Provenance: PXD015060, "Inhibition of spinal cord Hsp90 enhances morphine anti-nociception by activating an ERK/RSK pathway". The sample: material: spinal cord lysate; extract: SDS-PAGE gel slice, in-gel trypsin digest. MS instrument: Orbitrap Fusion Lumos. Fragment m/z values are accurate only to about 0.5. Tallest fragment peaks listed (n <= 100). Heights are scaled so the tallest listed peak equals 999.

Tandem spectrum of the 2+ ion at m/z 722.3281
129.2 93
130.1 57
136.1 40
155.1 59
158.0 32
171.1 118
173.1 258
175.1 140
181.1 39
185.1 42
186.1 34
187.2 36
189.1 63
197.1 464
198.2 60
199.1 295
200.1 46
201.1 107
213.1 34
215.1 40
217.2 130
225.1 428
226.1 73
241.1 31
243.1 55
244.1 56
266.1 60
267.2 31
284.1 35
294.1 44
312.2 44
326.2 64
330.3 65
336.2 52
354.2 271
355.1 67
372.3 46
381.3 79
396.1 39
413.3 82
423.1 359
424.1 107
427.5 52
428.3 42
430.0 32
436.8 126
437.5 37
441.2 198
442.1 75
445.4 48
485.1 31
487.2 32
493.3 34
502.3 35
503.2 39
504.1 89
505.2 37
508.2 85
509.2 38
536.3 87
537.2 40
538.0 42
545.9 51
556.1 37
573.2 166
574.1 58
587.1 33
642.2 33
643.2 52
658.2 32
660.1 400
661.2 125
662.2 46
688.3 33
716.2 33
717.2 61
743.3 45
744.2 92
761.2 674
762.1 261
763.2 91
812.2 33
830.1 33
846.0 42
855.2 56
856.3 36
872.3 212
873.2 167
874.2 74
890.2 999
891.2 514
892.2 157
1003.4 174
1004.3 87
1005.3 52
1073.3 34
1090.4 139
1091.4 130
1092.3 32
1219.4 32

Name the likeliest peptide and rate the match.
{"S[Phospho]GESLGNFSAVAPK": 0.98}

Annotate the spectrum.
129.2 is y1-H2O | 197.1 is a2 | 225.1 is b2 | 244.1 is y2 | 354.2 is b3 | 355.1 is b3 isotope | 423.1 is b4-H2O | 424.1 is b4-H2O isotope | 441.2 is b4 | 442.1 is b4 isotope | 485.1 is y5 | 536.3 is b5-H2O | 537.2 is b5-H2O isotope | 855.2 is b8-NH3 | 856.3 is b8-NH3 isotope | 872.3 is b8 | 890.2 is y9 | 891.2 is y9 isotope | 1003.4 is y10 | 1004.3 is y10 isotope | 1090.4 is y11